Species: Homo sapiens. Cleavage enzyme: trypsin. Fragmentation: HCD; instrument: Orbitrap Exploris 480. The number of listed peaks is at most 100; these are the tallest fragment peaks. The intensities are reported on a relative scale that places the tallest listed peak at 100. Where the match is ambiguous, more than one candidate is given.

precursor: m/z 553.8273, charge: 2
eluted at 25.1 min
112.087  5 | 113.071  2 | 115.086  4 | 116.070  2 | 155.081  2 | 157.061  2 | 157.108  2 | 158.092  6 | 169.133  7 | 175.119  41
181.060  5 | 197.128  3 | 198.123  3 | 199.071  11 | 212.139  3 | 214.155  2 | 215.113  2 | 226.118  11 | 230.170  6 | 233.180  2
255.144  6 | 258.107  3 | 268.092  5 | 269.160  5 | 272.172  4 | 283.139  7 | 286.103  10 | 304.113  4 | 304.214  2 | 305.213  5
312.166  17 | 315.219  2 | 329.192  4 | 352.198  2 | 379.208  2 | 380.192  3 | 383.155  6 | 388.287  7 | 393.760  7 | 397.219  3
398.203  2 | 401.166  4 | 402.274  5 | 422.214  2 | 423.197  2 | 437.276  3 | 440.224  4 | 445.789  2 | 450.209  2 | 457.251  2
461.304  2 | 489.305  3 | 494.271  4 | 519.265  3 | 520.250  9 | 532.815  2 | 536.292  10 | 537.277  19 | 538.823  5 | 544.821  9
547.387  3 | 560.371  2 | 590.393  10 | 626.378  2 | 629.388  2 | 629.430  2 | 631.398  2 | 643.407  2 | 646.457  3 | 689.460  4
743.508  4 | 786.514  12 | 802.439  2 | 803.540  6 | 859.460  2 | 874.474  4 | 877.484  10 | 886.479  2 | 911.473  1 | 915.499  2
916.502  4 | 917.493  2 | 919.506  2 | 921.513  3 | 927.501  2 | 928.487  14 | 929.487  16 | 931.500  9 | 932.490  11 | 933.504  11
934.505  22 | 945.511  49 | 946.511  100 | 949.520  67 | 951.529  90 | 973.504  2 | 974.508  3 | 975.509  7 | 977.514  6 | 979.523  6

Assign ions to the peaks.
- 112.087: imm(R-NH3)
- 157.108: y1-H2O+
- 158.092: y1-NH3+
- 175.119: y1+
- 199.071: b2-H2O+
- 286.103: b3-H2O+
- 304.113: b3+
- 305.213: intact tag
- 383.155: b4-H2O+
- 393.760: y4-NH3++
- 401.166: b4+
- 402.274: y4++
- 437.276: y5-NH3++
- 445.789: y5++
- 489.305: y6++
- 544.821: precursor-H2O++
- 590.393: y2-NH3+
- 689.460: y3-NH3+
- 786.514: y4-NH3+
- 803.540: y4+

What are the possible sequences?
[Acetyl]-SSSPVK[TMTpro]R
Reliability: 0.99

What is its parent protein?
Transaldolase (TALDO1, P37837), residues 2 to 8.

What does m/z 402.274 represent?
mz=402.274; ion=y4++; description=the last 4 residues (PVKR), charge 2+

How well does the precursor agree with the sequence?
Calculated m/z 553.8281 implies an error of -1.4 ppm.

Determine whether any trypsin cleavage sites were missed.
After K6; 1 in total.